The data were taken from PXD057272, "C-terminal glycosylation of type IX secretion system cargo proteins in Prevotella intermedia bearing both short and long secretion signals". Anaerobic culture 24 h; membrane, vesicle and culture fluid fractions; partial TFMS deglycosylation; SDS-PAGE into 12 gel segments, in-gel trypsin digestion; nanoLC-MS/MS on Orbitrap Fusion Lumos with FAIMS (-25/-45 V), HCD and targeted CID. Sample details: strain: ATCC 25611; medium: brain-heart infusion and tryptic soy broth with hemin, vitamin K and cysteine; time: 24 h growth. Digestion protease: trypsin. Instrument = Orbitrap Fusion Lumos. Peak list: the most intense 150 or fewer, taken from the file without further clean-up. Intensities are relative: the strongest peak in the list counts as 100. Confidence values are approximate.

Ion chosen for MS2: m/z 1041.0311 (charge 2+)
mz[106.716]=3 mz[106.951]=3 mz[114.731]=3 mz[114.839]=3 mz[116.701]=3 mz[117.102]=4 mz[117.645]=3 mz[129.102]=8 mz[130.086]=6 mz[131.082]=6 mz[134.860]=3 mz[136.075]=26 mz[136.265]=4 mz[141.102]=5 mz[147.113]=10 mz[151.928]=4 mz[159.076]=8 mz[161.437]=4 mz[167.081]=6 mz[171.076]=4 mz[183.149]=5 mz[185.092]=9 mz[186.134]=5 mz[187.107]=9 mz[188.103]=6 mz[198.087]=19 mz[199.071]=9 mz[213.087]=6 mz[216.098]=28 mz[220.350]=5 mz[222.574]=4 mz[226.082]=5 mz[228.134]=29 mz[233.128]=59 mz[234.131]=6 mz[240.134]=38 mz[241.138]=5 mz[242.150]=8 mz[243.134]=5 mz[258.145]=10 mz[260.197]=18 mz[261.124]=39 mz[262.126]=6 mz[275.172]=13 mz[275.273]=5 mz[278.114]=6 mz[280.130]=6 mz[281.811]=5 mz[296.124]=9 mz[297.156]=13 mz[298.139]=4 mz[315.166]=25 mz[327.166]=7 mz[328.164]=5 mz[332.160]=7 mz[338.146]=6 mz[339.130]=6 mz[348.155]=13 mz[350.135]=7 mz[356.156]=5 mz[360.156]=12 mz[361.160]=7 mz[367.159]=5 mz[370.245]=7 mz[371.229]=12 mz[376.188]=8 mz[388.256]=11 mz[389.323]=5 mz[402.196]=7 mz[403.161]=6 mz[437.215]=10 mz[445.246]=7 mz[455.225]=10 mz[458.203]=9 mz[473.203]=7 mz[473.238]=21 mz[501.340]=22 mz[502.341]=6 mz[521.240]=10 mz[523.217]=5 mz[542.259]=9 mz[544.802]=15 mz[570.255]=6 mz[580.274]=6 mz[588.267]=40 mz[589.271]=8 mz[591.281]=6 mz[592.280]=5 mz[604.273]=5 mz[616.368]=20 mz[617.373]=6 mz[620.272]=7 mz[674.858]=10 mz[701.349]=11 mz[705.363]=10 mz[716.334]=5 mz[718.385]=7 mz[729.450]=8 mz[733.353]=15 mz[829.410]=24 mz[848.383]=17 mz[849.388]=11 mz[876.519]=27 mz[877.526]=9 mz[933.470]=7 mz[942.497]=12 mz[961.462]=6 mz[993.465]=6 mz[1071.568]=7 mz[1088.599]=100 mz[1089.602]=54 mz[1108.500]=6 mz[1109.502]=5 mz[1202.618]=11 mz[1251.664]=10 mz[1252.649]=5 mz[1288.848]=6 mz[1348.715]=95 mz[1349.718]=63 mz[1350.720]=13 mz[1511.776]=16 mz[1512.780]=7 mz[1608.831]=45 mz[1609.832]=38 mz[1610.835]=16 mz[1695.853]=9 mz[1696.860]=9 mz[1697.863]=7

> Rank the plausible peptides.
1) ASVQSPYPYPDFLDLQLK (prob. 0.99)

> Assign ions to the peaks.
* 129.10 = y1-H2O
* 130.09 = y1-NH3
* 131.08 = a2
* 136.08 = Y immonium
* 147.11 = y1
* 159.08 = b2
* 167.08 = internal SP-H2O
* 185.09 = internal SP
* 187.11 = internal SV
* 188.10 = internal QS-CO
* 198.09 = internal QS-H2O
* 213.09 = internal PD
* 216.10 = internal QS
* 228.13 = internal VQ
* 233.13 = internal PY-CO
* 234.13 = internal PY-CO+i
* 240.13 = b3-H2O
* 241.14 = b3-H2O+i
* 242.15 = internal LQ
* 258.15 = b3
* 260.20 = y2
* 261.12 = internal PY
* 262.13 = internal PY+i
* 297.16 = internal SVQ-H2O
* 315.17 = internal SVQ
* 348.16 = internal SPY
* 360.16 = internal PDF
* 361.16 = internal PDF+i
* 370.25 = y3-H2O
* 371.23 = y3-NH3
* 376.19 = internal DFL
* 388.26 = y3
* 402.20 = internal SVQS
* 455.23 = b5-H2O
* 473.20 = internal PYPD
* 473.24 = b5
* 501.34 = y4
* 502.34 = y4+i
* 521.24 = internal PYPY
* 523.22 = internal YPDF
* 544.80 = y9(2+)
* 588.27 = internal PDFLD
* 589.27 = internal PDFLD+i
* 616.37 = y5
* 617.37 = y5+i
* 620.27 = internal PYPDF
* 674.86 = y11(2+)
* 701.35 = internal PDFLDL
* 729.45 = y6
* 733.35 = b7
* 876.52 = y7
* 877.53 = y7+i
* 993.47 = b9
* 1071.57 = y9-NH3
* 1088.60 = y9
* 1089.60 = y9+i
* 1251.66 = y10
* 1348.72 = y11
* 1349.72 = y11+i
* 1350.72 = y11+2i
* 1511.78 = y12
* 1512.78 = y12+i
* 1608.83 = y13
* 1609.83 = y13+i
* 1610.84 = y13+2i
* 1695.85 = y14
* 1696.86 = y14+i
* 1697.86 = y14+2i

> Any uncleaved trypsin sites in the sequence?
None.

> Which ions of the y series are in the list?
y1, y2, y3, y4, y5, y6, y7, y9, y10, y11, y12, y13 and y14.

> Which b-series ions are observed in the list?
b2, b3, b5, b7 and b9.

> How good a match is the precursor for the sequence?
Against the calculated m/z of 1041.0331, the error is -2.0 ppm.